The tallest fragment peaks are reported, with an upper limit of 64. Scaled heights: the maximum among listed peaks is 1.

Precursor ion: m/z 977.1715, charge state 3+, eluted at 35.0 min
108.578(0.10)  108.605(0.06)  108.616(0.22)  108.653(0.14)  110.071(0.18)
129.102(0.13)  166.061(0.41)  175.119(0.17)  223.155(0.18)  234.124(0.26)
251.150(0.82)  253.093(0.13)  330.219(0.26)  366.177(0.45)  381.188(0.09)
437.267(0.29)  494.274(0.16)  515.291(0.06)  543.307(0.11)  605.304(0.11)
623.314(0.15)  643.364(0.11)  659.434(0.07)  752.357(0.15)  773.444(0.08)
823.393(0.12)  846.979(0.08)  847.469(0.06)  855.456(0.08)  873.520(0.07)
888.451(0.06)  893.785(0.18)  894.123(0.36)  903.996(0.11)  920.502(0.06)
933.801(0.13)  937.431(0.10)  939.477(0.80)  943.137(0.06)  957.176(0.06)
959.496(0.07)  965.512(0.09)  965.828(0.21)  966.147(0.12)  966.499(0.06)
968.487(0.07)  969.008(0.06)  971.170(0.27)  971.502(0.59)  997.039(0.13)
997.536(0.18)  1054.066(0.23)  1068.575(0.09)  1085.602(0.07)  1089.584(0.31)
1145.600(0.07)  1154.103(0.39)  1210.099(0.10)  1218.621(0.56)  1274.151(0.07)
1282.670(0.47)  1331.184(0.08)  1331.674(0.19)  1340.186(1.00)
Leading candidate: IHDKEEANWNFFLSLPDVDRTKVR
Match probability: 0.99
Chemical formula: C132H201N37O39; Theoretical neutral mass: 2928.4882 Da; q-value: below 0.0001
Assigned peaks: 1340.186 [y22^2], 251.150 [b2], 939.477 [y23^3], 971.502 [precursor-17^3], 1218.621 [y20^2], 1282.670 [y21^2], 366.177 [b3], 1154.103 [y19^2], 894.123 [y22^3 M+1], 1089.584 [y18^2], 437.267 [y7^2], 971.170 [precursor-18^3], 330.219 [y5^2], 1054.066 [y17^2], 1331.674 [y22-17^2], 997.536 [y16^2 M+1], 893.785 [y22^3], 110.071 [imm(H)], 223.155 [a2], 175.119 [y1], 494.274 [b4], 752.357 [b6], 623.314 [b5], 253.093 [internal-HD], 997.039 [y16^2], 823.393 [b7], 543.307 [y9^2], 903.996 [y15^2], 605.304 [b5-18], 643.364 [y11^2], 937.431 [b8], 1210.099 [y20-17^2], 1068.575 [y9-17], 381.188 [internal-HDK], 773.444 [y13^2], 1331.184 [y22-18^2], 846.979 [y14^2], 1145.600 [y19-17^2], 659.434 [y5], 1274.151 [y21-17^2], 873.520 [y7], 1085.602 [y9]

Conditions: The sample originates from Akkermansia muciniphila ATCC BAA-835. The protease here was trypsin. MS/MS on Orbitrap Exploris 480, fragmentation by HCD.